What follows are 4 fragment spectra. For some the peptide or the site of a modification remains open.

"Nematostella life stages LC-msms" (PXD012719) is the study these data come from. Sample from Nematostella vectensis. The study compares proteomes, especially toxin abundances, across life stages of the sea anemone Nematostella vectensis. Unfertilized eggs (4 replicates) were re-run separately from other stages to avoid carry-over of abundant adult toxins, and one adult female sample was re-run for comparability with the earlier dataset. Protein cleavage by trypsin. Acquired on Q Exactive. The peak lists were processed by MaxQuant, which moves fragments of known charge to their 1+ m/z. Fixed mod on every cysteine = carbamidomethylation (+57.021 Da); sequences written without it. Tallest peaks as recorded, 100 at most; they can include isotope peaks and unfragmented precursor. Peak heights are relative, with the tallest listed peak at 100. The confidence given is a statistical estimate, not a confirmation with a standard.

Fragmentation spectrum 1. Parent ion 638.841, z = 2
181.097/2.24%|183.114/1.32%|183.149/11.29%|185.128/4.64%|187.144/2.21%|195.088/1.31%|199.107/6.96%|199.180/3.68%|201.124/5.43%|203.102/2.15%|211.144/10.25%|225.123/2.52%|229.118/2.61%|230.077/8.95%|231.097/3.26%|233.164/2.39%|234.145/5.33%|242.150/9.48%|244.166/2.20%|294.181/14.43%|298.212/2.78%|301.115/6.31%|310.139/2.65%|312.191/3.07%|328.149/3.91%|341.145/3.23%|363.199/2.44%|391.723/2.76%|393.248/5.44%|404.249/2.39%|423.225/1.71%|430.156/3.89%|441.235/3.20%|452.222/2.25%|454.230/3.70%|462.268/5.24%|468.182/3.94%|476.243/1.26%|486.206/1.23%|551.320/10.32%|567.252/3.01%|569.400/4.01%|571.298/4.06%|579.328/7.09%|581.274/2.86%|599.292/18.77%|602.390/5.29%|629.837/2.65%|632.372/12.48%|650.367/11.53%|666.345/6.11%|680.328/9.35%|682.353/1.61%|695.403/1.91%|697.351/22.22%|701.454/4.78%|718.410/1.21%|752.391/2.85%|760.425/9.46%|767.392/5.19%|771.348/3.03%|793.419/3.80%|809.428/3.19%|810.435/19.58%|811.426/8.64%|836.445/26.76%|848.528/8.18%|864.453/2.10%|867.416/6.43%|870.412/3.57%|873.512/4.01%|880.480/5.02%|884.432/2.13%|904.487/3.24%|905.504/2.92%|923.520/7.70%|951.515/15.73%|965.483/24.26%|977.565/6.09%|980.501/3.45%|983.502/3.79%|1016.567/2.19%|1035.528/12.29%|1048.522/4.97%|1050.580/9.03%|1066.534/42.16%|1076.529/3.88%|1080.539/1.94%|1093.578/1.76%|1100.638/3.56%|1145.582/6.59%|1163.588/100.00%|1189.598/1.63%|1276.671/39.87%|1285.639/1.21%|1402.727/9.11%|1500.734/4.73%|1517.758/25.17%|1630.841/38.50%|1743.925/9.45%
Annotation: 294.181: y2, 393.248: y3, 579.328: y4, 650.367: y5, 836.445: y6, 965.483: y7, 1066.534: y8, 1163.588: y9, 211.144: b2, 312.191: b3, 441.235: b4, 884.432: b7, 983.502: b8, 1048.522: y8-H2O, 1145.582: y9-H2O, 423.225: b4-H2O, 183.149: a2, 629.837: precursor-H2O 2+, 1276.671: precursor, 310.139: int. PTE-H2O, 328.149: int. PTE, 771.348: int. PTEWAW
Top candidate: LPTEWAWVFK
Estimated probability: 99%
Next best: none in contention
Modifications: none
Calculated mass: 1275.6652 Da
Matched intensity: 42%
Backbone bonds with an ion: 8 of 9
Protein's organism: Nematostella vectensis
Neutral mass: 1275.667 Da
Residues whose order the peaks leave open: F9-K10

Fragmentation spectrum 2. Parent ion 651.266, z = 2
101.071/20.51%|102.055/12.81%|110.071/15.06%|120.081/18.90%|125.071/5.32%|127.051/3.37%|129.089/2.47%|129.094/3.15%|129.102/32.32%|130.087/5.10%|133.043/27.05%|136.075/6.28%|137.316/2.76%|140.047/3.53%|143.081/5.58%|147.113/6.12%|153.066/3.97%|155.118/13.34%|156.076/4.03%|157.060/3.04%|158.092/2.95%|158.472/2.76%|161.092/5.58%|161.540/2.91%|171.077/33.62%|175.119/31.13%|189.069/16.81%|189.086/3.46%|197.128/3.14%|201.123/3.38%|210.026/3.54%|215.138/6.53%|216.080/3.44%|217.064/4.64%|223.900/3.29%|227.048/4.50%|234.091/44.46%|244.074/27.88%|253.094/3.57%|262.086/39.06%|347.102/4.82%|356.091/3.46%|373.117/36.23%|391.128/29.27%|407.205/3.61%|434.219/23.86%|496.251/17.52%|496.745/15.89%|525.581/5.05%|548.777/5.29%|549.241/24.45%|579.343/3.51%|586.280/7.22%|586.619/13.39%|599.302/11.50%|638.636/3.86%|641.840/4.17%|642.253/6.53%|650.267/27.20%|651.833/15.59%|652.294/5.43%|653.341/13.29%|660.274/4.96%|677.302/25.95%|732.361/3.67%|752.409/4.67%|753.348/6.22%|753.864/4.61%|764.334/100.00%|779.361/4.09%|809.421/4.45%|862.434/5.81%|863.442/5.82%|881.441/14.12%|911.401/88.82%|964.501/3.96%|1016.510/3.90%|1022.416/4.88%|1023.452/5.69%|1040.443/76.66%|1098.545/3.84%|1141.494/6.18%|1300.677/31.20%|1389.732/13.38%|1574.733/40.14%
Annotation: 175.119: y1, 911.401: y7, 1040.443: y8, 262.086: b2, 391.128: b3, 158.092: y1-NH3, 244.074: b2-H2O, 373.117: b3-H2O, 234.091: a2, 642.253: precursor-H2O 2+, 102.055: immonium E, 133.043: immonium C(cam)
Top candidate: TCESCKM(ox)DVR
Estimated probability: 80%
Next best: something else (20%)
Neutral mass: 1300.517 Da

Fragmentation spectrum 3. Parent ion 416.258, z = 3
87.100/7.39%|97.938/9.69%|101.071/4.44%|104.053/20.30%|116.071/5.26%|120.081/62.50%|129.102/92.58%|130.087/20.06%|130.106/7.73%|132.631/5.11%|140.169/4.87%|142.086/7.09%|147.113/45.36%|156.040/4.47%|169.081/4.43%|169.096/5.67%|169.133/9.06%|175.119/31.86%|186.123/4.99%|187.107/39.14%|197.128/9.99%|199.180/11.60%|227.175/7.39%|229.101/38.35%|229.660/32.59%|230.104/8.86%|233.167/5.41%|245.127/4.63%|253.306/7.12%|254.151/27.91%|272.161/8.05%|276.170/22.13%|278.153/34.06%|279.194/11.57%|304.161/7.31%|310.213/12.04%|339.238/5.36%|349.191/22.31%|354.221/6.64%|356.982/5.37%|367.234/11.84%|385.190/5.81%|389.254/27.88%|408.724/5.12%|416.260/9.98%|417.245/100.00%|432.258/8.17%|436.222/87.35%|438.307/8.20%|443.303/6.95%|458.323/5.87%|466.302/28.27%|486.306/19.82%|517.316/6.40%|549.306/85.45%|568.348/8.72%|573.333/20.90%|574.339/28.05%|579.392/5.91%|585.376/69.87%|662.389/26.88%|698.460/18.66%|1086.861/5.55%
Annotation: 147.113: y1, 278.153: y2, 349.191: y3, 436.222: y4, 549.306: y5, 662.389: y6, 367.234: y10 3+, 276.170: b2, 389.254: b3, 486.306: b4, 585.376: b5, 698.460: b6, 129.102: y1-H2O, 130.087: y1-NH3, 186.123: b3-H2O 2+, 568.348: b5-NH3, 416.260: precursor 3+, 169.133: int. PV-CO, 197.128: int. PV, 199.180: int. IL-CO, 227.175: int. IL, 254.151: int. LSA-H2O, 272.161: int. LSA, 310.213: int. IPV, 339.238: int. KIP, 438.307: int. KIPV, 104.053: immonium M, 120.081: immonium F, 130.106: y1-H2O M+1
Top candidate: FKIPVILSAMK
Estimated probability: 99%
Next best: none in contention
Modifications: none
Calculated mass: 1245.7519 Da
Matched intensity: 62%
Backbone bonds with an ion: 10 of 10
Protein's organism: Nematostella vectensis
Neutral mass: 1245.752 Da
Residues whose order the peaks leave open: none

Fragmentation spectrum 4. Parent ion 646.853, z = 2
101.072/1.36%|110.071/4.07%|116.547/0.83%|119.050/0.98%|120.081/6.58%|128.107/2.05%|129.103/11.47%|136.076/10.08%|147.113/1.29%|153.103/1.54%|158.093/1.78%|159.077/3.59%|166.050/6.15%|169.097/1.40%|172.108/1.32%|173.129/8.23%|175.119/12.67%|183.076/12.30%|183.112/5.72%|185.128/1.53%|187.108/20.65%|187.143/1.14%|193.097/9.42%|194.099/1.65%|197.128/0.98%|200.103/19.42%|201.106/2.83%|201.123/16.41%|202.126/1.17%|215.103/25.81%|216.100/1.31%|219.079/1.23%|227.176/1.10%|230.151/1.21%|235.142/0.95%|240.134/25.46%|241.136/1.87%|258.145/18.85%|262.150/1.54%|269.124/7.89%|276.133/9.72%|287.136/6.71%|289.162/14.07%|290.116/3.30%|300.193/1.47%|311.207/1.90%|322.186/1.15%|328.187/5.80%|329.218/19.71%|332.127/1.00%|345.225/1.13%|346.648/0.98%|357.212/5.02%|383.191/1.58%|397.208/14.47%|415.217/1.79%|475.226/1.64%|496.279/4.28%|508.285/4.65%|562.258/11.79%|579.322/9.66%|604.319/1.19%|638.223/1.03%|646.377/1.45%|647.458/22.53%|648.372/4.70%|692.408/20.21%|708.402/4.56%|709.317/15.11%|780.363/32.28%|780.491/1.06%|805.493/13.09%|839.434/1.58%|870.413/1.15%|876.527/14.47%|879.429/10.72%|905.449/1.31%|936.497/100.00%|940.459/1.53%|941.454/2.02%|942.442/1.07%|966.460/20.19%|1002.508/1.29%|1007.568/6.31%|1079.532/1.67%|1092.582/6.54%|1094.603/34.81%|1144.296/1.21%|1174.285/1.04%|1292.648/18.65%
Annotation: 175.119: y1, 262.150: y2, 708.402: y6, 839.434: y7, 936.497: y8, 1092.582: y10, 201.123: b2, 258.145: b3, 357.212: b4, 158.093: y1-NH3, 183.112: b2-H2O, 240.134: b3-H2O, 173.129: a2, 230.151: a3, 329.218: a4, 136.076: immonium Y, 202.126: b2 M+1, 241.136: b3-H2O M+1
Top candidate: VTGVPMGYLLSR
Estimated probability: 99%
Next best: none in contention
Modifications: none
Calculated mass: 1291.6958 Da
Matched intensity: 34%
Backbone bonds with an ion: 7 of 11
Protein's organism: Nematostella vectensis
Neutral mass: 1291.691 Da
Residues whose order the peaks leave open: V1-T2, G7-L10